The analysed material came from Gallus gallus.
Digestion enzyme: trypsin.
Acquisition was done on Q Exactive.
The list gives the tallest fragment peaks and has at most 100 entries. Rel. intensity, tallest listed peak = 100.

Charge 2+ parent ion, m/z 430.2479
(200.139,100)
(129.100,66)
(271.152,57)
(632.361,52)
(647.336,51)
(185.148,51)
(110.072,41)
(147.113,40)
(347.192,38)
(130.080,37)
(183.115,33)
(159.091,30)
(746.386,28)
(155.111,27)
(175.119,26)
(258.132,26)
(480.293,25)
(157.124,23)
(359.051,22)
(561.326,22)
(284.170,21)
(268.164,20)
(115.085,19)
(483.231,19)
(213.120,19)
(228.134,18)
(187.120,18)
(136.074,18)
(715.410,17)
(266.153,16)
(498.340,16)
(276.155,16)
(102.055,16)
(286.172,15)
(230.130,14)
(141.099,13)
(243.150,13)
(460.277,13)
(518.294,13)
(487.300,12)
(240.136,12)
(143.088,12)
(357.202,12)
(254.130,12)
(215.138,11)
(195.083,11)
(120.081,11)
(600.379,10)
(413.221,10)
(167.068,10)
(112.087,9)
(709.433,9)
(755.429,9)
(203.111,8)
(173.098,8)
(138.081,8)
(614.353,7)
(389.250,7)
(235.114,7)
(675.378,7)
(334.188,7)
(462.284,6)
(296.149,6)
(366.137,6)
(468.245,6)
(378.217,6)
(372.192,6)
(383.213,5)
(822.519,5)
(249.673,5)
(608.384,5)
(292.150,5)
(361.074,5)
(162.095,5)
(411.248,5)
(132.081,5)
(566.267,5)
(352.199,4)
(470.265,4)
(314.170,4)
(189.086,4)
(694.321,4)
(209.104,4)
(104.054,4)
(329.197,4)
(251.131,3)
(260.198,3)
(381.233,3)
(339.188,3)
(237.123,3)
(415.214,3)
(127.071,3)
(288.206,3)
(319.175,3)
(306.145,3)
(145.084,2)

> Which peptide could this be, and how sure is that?
NLATIAEK (almost certain, 99%)

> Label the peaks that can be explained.
102.055,immonium E
147.113,y1
200.139,a2
228.134,b2
276.155,y2
314.170,int. IAE
347.192,y3
460.277,y4
561.326,y5
614.353,y6-H2O
632.361,y6